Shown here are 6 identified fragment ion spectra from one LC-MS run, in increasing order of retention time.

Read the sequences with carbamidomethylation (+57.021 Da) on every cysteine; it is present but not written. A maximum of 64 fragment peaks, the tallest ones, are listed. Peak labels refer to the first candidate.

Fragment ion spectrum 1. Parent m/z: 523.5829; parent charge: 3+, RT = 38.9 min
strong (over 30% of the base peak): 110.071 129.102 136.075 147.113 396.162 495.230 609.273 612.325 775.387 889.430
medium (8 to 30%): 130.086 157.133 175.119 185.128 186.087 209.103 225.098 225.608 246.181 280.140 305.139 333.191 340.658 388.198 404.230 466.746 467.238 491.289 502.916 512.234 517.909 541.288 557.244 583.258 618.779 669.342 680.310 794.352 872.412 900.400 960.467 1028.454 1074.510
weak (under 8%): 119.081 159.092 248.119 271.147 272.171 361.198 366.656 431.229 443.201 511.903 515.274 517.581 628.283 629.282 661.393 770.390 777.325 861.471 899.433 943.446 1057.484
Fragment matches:
* 147.11 = y1+ +K
* 333.19 = y2+ +W
* 404.23 = y3+ +A
* 541.29 = y4+ +H
* 271.15 = y4++
* 612.33 = y5+ +A
* 775.39 = y6+ +Y
* 388.20 = y6++
* 889.43 = y7+ +N
* 960.47 = y8+ +A
* 1074.51 = y9+ +N
* 225.10 = b2+ +HS
* 396.16 = b4+ +GN
* 495.23 = b5+ +V
* 248.12 = b5++
* 609.27 = b6+ +N
* 305.14 = b6++
* 680.31 = b7+ +A
* 340.66 = b7++
* 794.35 = b8+ +N
* 1028.45 = b10+ +YA
* 583.26 = b11++ +H
* 618.78 = b12++ +A
* 129.10 = y1-H2O+
* 130.09 = y1-NH3+
* 872.41 = y7-NH3+
* 943.45 = y8-NH3+
* 1057.48 = y9-NH3+
* 777.33 = b8-NH3+
* 467.24 = a5+
* 517.58 = precursor-H2O+++
* 517.91 = precursor-NH3+++
* 186.09 = NA internal
* 209.10 = AH internal
* 280.14 = AHA internal
* 443.20 = YAHA internal
* 110.07 = immonium H
* 136.08 = immonium Y
* 159.09 = immonium W
Ranking: {"HSGNVNANYAHAWK": "99%"}
Modifications: none
Mass error: -0.7 ppm
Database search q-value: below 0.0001
Residues the ladder does not order: H1-S2, G3-N4

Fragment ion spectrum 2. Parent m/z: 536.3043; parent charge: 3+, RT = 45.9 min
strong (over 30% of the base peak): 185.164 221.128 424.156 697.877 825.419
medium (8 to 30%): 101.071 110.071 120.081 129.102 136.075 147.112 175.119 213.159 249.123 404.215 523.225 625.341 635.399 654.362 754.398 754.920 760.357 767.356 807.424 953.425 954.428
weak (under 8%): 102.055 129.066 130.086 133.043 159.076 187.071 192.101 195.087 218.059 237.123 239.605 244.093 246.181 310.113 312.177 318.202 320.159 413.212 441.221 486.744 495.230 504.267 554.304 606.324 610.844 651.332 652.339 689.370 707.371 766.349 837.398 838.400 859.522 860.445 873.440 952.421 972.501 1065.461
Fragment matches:
* 175.12 = y1+ +R
* 635.40 = y5+
* 318.20 = y5++
* 610.84 = y11++
* 654.36 = y12++ +S
* 697.88 = y13++ +S
* 213.16 = b2+ +VI
* 972.50 = b10+
* 689.37 = y13-NH3++
* 185.16 = a2+
* 110.07 = immonium H
Ranking: {"VISSTGGVRDPHILR": "90%"}
Modifications: none
Mass error: -2.5 ppm
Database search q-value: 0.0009
Residues the ladder does not order: V1-I2, T5-D10, P11-L14
Probable second peptide in the scan: HGDNVQDADFEEVK [z=3] - y1+ 147.11, b2+ 195.09, y2+ 246.18, b3+ 310.11, b4+ 424.16, y4+ 504.27, b5+ 523.23, y5+ 651.33, y7+ 837.40, y8+ 952.42

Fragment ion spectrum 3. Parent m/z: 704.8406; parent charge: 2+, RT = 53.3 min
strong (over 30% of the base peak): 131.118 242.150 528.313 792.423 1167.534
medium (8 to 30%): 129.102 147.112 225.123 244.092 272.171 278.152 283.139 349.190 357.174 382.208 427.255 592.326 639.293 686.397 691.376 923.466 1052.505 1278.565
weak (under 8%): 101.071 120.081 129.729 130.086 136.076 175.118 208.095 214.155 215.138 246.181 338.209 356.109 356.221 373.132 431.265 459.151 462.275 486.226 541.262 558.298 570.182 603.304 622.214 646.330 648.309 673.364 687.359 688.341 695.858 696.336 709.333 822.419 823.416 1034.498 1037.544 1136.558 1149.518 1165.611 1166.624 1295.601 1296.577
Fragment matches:
* 147.11 = y1+ +K
* 246.18 = y2+ +V
* 431.27 = y4+ +GQ
* 528.31 = y5+ +P
* 691.38 = y6+ +Y
* 792.42 = y7+ +T
* 923.47 = y8+ +M
* 1052.51 = y9+ +E
* 1167.53 = y10+ +D
* 1295.60 = y11+ +Q
* 242.15 = b2+ +IQ
* 357.17 = b3+ +D
* 129.10 = y1-H2O+
* 130.09 = y1-NH3+
* 1034.50 = y9-H2O+
* 1149.52 = y10-H2O+
* 1278.57 = y11-NH3+
* 639.29 = y11-H2O++
* 225.12 = b2-NH3+
* 214.16 = a2+
* 244.09 = QD internal
* 283.14 = PGQ internal
* 373.13 = QDE internal
* 382.21 = PGQV internal
* 101.07 = immonium Q
* 136.08 = immonium Y
Ranking: {"IQDEMTYPGQVK": "99%"}
Modifications: none
Mass error: -2.7 ppm
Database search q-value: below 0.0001
Residues the ladder does not order: G9-Q10

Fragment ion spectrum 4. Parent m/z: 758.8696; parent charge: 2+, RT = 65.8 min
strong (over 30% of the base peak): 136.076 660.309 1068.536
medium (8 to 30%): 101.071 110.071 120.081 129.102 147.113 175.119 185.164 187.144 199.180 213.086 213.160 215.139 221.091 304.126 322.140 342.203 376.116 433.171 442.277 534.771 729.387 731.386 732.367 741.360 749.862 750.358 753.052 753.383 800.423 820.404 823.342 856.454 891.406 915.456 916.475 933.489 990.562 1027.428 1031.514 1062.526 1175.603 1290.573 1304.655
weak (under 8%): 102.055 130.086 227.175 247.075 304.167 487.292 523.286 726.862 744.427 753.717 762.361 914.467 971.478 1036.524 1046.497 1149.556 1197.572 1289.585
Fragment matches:
* 147.11 = y1+ +K
* 732.37 = y6+
* 916.48 = y8+ +AI
* 1031.51 = y9+ +D
* 129.10 = y1-H2O+
* 130.09 = y1-NH3+
* 101.07 = a1+
* 749.86 = precursor-H2O++
* 750.36 = precursor-NH3++
* 102.06 = immonium E
* 110.07 = immonium H
* 120.08 = immonium F
Ranking: {"QEDIDAITHEFAK": "90%"}
Modifications: none
Mass error: +2.7 ppm
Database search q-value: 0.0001
Residues the ladder does not order: Q1-I4, A6-I7, T8-A12
Probable second peptide in the scan: YGTEPDGYINYVK [z=2] - b2+ 221.09, b3+ 322.14, y4+ 523.29, y7+ 856.45, y8+ 971.48, y9+ 1068.54, y10+ 1197.57

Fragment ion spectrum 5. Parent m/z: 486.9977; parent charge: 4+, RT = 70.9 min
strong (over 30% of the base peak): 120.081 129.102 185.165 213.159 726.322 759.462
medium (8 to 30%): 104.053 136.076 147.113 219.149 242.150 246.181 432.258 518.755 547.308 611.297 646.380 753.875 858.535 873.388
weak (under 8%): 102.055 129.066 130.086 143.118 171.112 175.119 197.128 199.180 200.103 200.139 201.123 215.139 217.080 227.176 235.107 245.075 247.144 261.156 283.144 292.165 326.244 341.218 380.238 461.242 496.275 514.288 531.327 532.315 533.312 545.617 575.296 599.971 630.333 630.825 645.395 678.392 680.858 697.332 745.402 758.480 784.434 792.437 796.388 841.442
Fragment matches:
* 175.12 = y1+ +R
* 432.26 = y3+ +KE
* 531.33 = y4+ +V
* 678.39 = y5+ +F
* 792.44 = y6+ +N
* 461.24 = y7++ +E
* 518.76 = y8++ +D
* 575.30 = y9++ +L
* 697.33 = y11++ +DE
* 753.88 = y12++ +L
* 545.62 = y13+++ +K
* 599.97 = y14+++ +Y
* 796.39 = b6+
* 283.14 = a2+
* 102.06 = immonium E
* 120.08 = immonium F
* 136.08 = immonium Y
Ranking: {"FYKLDELDENFVKER": "99%"}
Modifications: none
Mass error: -0.6 ppm
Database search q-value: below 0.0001
Source protein: Isoleucine--tRNA ligase (ileS, A0A6N2TT18)
Residues the ladder does not order: D5-E6, K13-E14
Probable second peptide in the scan: LVLVDSVVK [z=2] - y1+ 147.11, b2+ 213.16, y2+ 246.18, b3+ 326.24, y5+ 547.31, y6+ 646.38, y7+ 759.46

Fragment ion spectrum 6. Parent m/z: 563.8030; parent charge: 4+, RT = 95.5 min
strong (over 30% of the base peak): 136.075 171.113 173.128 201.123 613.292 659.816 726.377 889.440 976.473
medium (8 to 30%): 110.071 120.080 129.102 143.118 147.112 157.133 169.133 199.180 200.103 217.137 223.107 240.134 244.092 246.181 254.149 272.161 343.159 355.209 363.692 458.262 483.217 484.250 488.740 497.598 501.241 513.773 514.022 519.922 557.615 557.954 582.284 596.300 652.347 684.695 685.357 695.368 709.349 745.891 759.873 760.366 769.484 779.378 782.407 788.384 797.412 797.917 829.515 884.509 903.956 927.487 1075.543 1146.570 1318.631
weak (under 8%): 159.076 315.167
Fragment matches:
* 147.11 = y1+ +K
* 246.18 = y2+ +V
* 458.26 = y4+ +PD
* 797.41 = y14++
* 927.49 = y16++ +FI
* 652.35 = y17+++ +T
* 684.70 = y18+++ +P
* 513.77 = y18++++
* 201.12 = b2+ +IS
* 129.10 = y1-H2O+
* 173.13 = a2+
* 110.07 = immonium H
* 120.08 = immonium F
* 514.02 = y18++++ M+1
* 797.92 = y14++ M+1
Ranking: {"ISPTFISHAVVELERDPDVK": "90%"}
Modifications: none
Mass error: -0.9 ppm
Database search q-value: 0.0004
Residues the ladder does not order: I1-S2, F5-I6, S7-D16, P17-D18
Probable second peptide in the scan: IGTVGDAVSYIEEHAK [z=3] - b2+ 171.11, b3+ 272.16, y3+ 355.21, y4+ 484.25, y5+ 613.29, y6+ 726.38, y7+ 889.44, y8+ 976.47, y9+ 1075.54, y10+ 1146.57, y12+ 1318.63

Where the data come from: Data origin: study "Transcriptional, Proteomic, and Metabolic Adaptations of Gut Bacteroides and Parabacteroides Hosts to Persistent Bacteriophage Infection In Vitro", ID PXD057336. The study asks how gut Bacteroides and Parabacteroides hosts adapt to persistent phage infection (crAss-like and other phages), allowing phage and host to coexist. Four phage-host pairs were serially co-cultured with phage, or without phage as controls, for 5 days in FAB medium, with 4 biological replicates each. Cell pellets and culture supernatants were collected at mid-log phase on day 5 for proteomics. Pellets and lyophilized supernatants were lysed in SDS/TEAB, reduced with DTT, alkylated with IAA and trypsin-digested on S-Trap columns. 1D nanoLC-MS/MS ran on a 75 cm C18 column with a 140 min gradient on an Orbitrap Exploris 480, top-15 DDA. The peptides come from proteins digested with trypsin. These are HCD spectra acquired on Orbitrap Exploris 480.